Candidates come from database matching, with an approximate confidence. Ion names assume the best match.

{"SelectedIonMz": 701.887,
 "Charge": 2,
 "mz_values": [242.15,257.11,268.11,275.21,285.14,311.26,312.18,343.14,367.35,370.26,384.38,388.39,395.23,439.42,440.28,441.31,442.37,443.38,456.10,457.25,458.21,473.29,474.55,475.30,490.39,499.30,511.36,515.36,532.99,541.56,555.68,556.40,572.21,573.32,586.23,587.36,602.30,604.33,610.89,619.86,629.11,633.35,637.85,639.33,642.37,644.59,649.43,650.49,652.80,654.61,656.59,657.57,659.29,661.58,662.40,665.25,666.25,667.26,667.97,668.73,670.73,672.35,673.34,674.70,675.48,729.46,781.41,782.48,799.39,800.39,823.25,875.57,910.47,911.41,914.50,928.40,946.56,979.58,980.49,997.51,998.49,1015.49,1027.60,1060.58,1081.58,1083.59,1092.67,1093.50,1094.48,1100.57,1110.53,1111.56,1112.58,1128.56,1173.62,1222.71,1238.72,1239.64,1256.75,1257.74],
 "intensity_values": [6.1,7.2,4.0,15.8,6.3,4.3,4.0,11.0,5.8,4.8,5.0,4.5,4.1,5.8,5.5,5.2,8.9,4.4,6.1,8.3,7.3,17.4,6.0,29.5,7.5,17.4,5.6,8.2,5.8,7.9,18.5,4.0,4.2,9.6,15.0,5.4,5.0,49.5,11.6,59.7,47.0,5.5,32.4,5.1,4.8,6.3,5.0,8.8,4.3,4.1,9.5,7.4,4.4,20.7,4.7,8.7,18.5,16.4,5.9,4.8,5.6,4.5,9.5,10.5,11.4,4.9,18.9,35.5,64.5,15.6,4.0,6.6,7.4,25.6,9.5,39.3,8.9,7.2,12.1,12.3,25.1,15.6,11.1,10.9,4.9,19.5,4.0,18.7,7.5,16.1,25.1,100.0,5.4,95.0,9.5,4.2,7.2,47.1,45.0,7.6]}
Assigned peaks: y2 +KK 275.21, y3 +I 388.39, y4 +S 475.30, y5 +E 604.33, y7 +RD 875.57, y8 +A 946.56, y9 +N 1060.58, y10 +L 1173.62, y11++ +T 637.85, b3 +QTL 343.14, b4 +N 457.25, b7 +ARD 799.39, b8 +E 928.40, b9 +S 1015.49, b10 +I 1128.56, b11 +K 1256.75, y2-H2O 257.11, y3-H2O 370.26, b5-NH3 511.36, b7-H2O 781.41, b8-H2O 910.47, b8-NH3 911.41, b9-H2O 997.51, b9-NH3 998.49, b10-H2O 1110.53, b10-NH3 1111.56, b11-H2O 1238.72, b11-NH3 1239.64, a10 1100.57, b11++ or y11-H2O++ 629.11, b7 13C 800.39, b10-NH3 13C 1112.58
Assignment: QTLNARDESIKK [high, 99%]
Chemical formula: C58H103N19O21 | Calculated mass: 1401.7576 Da | Share of listed intensity explained: 57% | Bond coverage: 10 of 11 | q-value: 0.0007 | Neutral mass: 1401.759 Da | Residues the ladder does not order: R6-D7

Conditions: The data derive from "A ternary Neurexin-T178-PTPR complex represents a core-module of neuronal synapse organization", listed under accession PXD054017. The study's record names Mus musculus and Rattus norvegicus. Sample conditions: material: brain membrane fraction; treatment: affinity purification with anti-NRX1A; method: Orbitrap Elite, CID top10. Protein digestion was performed with trypsin. Fragments were measured at unit resolution, so match them within 0.5 m/z.